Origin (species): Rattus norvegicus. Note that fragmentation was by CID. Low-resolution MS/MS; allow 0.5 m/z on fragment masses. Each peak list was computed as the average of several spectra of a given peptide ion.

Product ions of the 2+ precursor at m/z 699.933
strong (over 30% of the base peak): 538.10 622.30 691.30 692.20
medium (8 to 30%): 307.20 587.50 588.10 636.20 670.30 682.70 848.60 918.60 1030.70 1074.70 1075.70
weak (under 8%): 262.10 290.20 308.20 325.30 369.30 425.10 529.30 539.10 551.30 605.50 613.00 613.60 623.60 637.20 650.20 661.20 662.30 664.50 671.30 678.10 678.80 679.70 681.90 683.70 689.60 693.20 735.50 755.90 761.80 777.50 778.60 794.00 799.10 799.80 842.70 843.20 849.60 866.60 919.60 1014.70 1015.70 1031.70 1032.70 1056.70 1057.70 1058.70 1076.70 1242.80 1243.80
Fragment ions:
- b3-H2O, 307.20
- b3, 325.30
- y3, 369.30
- y9 2+, 538.10
- b5, 551.30
- y10 2+, 587.50
- y5-NH3, 605.50
- y5, 622.30
- y11 2+, 636.20
- b6, 664.50
- p-H2O 2+, 691.30
- y6, 735.50
- b7, 777.50
- b7 isotope, 778.60
- y7, 848.60
- y7 isotope, 849.60
- b9, 1030.70
- b9 isotope, 1031.70
- y9-H2O, 1056.70
- y9-NH3, 1057.70
- y9-NH3 isotope, 1058.70
- y9, 1074.70
- y9 isotope, 1075.70
Assignment: KPVPEILPRPPR - firm
Mods: none
Monoisotopic mass: 1397.8507 Da
Intensity explained: 63%
Taxon: Rattus norvegicus
Order not fixed by the main ion series: P4-E5, P8-R9, P10-R12